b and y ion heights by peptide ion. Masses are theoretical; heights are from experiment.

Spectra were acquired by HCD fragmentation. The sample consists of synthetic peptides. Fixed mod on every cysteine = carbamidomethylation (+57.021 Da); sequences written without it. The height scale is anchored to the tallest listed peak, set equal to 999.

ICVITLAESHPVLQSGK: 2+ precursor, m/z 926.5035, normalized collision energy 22
728.430[999] "y(7)"
1152.601[865] "y(11)"
373.190[806] "b(3)"
1366.733[667] "y(13)"
952.521[569] "y(9)"
1081.564[534] "y(10)"
291.166[449] "y(3)"
274.122[401] "b(2)"
865.489[365] "y(8)"
789.946[351] "y(15)^2+"
1124.577[337] "b(10)"
1265.685[317] "y(12)"
740.412[306] "y(14)^2+"
419.225[281] "y(4)"
700.406[252] "b(6)"
486.274[248] "b(4)"
869.961[242] "y(16)^2+"
532.309[241] "y(5)"
587.322[234] "b(5)"
683.870[213] "y(13)^2+"
1561.841[205] "b(14)"
1479.817[193] "y(14)"
771.443[182] "b(7)"
1433.782[146] "b(13)"
1320.698[143] "b(12)"
900.486[130] "b(8)"
204.134[129] "y(2)"
1578.885[89] "y(15)"
987.518[72] "b(9)"
147.113[66] "y(1)"

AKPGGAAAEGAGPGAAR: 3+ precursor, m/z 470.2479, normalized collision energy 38
471.267[999] "y(5)"
528.289[995] "y(6)"
374.215[979] "y(4)"
236.137[936] "y(5)^2+"
175.119[581] "y(1)"
656.347[524] "y(8)"
810.410[237] "b(10)"
624.346[210] "b(8)"
553.309[205] "b(7)"
264.648[191] "y(6)^2+"
200.139[187] "b(2)"
599.326[177] "y(7)"
317.193[118] "y(3)"
785.390[115] "y(9)"
246.156[103] "y(2)"
482.272[95] "b(6)"
300.167[88] "y(7)^2+"
411.235[70] "b(5)"
856.427[62] "y(10)"

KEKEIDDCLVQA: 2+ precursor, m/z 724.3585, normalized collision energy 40
218.114[999] "y(2)"
1018.451[756] "b(8)"
743.393[602] "b(6)"
858.420[507] "b(7)"
628.366[492] "b(5)"
258.145[487] "b(2)"
515.282[472] "b(4)"
386.240[445] "b(3)"
1131.535[429] "b(9)"
429.714[286] "b(7)^2+"
509.729[187] "b(8)^2+"
372.200[130] "b(6)^2+"
1230.604[113] "b(10)"
317.182[107] "y(3)"

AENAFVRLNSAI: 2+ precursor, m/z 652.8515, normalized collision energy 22
919.536[999] "y(8)"
587.304[930] "b(11)^2+"
386.167[784] "b(4)"
673.399[782] "y(6)"
772.468[778] "y(7)"
551.786[720] "b(10)^2+"
315.130[654] "b(3)"
201.087[652] "b(2)"
203.139[425] "y(2)"
1104.616[424] "y(10)"
533.235[355] "b(5)"
552.812[353] "y(10)^2+"
1015.532[351] "b(9)"
990.573[323] "y(9)"
132.102[314] "y(1)"
290.171[285] "y(3)"
1173.601[246] "b(11)"
901.489[244] "b(8)"
788.405[237] "b(7)"
1102.564[229] "b(10)"
632.304[226] "b(6)"
508.270[135] "b(9)^2+"
404.214[131] "y(4)"
517.298[110] "y(5)"
617.333[60] "y(11)^2+"
451.248[16] "b(8)^2+"
460.272[8] "y(8)^2+"
495.790[8] "y(9)^2+"

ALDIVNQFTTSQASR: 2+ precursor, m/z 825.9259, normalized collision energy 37
300.155[999] "b(3)"
1139.544[475] "y(10)"
185.128[348] "b(2)"
897.442[346] "y(8)"
750.374[291] "y(7)"
1238.612[277] "y(11)"
175.119[213] "y(1)"
1025.501[195] "y(9)"
649.326[162] "y(6)"
548.279[112] "y(5)"
413.239[111] "b(4)"
262.151[87] "y(2)"
333.188[84] "y(3)"
461.247[45] "y(4)"

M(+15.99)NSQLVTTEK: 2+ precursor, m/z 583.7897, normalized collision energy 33
478.251[999] "y(4)"
577.319[638] "y(5)"
905.494[594] "y(8)"
262.086[578] "b(2)"
690.403[528] "y(6)"
377.203[365] "y(3)"
818.462[338] "y(7)"
147.113[284] "y(1)"
349.118[254] "b(3)"
276.155[190] "y(2)"
1019.537[170] "y(9)"
477.176[108] "b(4)"
590.260[106] "b(5)"
689.329[29] "b(6)"
409.735[9] "y(7)^2+"
790.376[7] "b(7)"

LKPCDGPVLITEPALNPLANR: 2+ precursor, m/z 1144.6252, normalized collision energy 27
1024.036[999] "y(19)^2+"
965.553[361] "y(9)"
1195.643[259] "y(11)"
614.297[234] "b(5)"
1308.727[156] "y(12)"
1674.954[133] "y(16)"
570.336[114] "y(5)"
1094.595[101] "y(10)"
1421.811[95] "y(13)"
1093.607[68] "b(10)"
980.523[67] "b(9)"
175.119[53] "y(1)"
867.439[50] "b(8)"
1323.698[48] "b(12)"
684.379[46] "y(6)"
289.162[31] "y(2)"
1088.083[28] "y(20)^2+"

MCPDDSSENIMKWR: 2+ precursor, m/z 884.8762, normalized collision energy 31
739.341[999] "y(12)^2+"
1477.674[659] "y(12)"
292.078[308] "b(2)"
819.356[182] "y(13)^2+"
1150.567[159] "y(9)"
361.198[110] "y(2)"
620.334[110] "y(4)"
1265.594[109] "y(10)"
847.461[95] "y(6)"
489.293[93] "y(3)"
1063.535[92] "y(8)"
633.301[77] "y(10)^2+"
1380.621[76] "y(11)"
175.119[65] "y(1)"
976.503[64] "y(7)"
690.814[53] "y(11)^2+"
575.787[38] "y(9)^2+"
733.418[38] "y(5)"
619.185[11] "b(5)"
1149.419[10] "b(10)"
532.271[8] "y(8)^2+"
504.158[7] "b(4)"
1036.335[7] "b(9)"
389.131[6] "b(3)"
1280.459[6] "b(11)"
1637.705[6] "y(13)"

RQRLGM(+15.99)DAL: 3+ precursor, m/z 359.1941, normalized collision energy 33
437.222[999] "b(7)^2+"
306.190[567] "b(5)^2+"
132.102[323] "y(1)"
379.708[166] "b(6)^2+"
221.138[76] "b(3)^2+"
277.680[26] "b(4)^2+"
472.740[24] "b(8)^2+"
396.208[17] "y(7)^2+"
285.167[15] "b(2)"
611.374[13] "b(5)"
203.139[10] "y(2)"

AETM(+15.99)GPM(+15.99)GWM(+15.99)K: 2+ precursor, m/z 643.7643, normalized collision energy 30
838.359[999] "y(7)"
543.724[470] "y(9)^2+"
201.087[421] "b(2)"
537.249[323] "y(4)"
781.337[300] "y(6)"
147.113[237] "y(1)"
294.148[227] "y(2)"
1086.442[226] "y(9)"
493.201[217] "y(8)^2+"
302.135[187] "b(3)"
985.394[165] "y(8)"
419.683[78] "y(7)^2+"
449.170[36] "b(4)"
684.284[35] "y(5)"
480.228[28] "y(3)"

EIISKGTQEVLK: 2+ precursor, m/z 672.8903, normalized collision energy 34
989.563[999] "y(9)"
774.436[901] "y(7)"
243.134[770] "b(2)"
1102.647[535] "y(10)"
551.827[387] "y(10)^2+"
260.197[330] "y(2)"
902.531[325] "y(8)"
147.113[293] "y(1)"
495.285[231] "y(9)^2+"
986.515[127] "b(9)"
717.414[122] "y(6)"
356.218[109] "b(3)"
1085.584[100] "b(10)"
451.769[87] "y(8)^2+"
359.265[84] "y(3)"
608.369[74] "y(11)^2+"
488.308[67] "y(4)"
628.366[53] "b(6)"
443.250[48] "b(4)"

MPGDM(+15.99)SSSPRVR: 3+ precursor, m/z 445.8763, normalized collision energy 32
554.264[999] "y(10)^2+"
602.791[954] "y(11)^2+"
468.240[367] "y(8)^2+"
175.119[223] "y(1)"
394.722[187] "y(7)^2+"
525.753[160] "y(9)^2+"
351.206[71] "y(6)^2+"
274.187[39] "y(2)"
527.341[37] "y(4)"
788.437[33] "y(7)"
264.174[32] "y(4)^2+"
229.101[32] "b(2)"
307.690[26] "y(5)^2+"
614.373[20] "y(5)"

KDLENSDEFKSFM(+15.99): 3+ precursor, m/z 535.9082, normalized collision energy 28
166.053[999] "y(1)"
675.317[944] "y(5)"
804.360[645] "y(6)"
528.249[531] "y(4)"
802.358[409] "b(7)"
600.299[306] "b(5)"
919.387[273] "y(7)"
931.400[194] "b(8)"
687.331[189] "b(6)"
357.213[144] "b(3)"
244.129[130] "b(2)"
338.162[128] "y(5)^2+"
400.154[106] "y(3)"
313.122[106] "y(2)"
720.836[96] "b(12)^2+"
401.682[76] "b(7)^2+"
1078.469[60] "b(9)"
300.653[59] "b(5)^2+"
344.169[58] "b(6)^2+"

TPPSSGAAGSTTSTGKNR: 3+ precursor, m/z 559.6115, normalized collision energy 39
662.358[999] "y(6)"
1008.507[913] "y(10)"
763.406[762] "y(7)"
1079.544[711] "y(11)"
739.863[645] "y(16)^2+"
199.108[598] "b(2)"
575.326[567] "y(5)"
474.278[530] "y(4)"
691.337[498] "y(15)^2+"
647.821[407] "y(14)^2+"
504.757[398] "y(10)^2+"
864.453[371] "y(8)"
540.276[367] "y(11)^2+"
175.119[360] "y(1)"
951.485[285] "y(9)"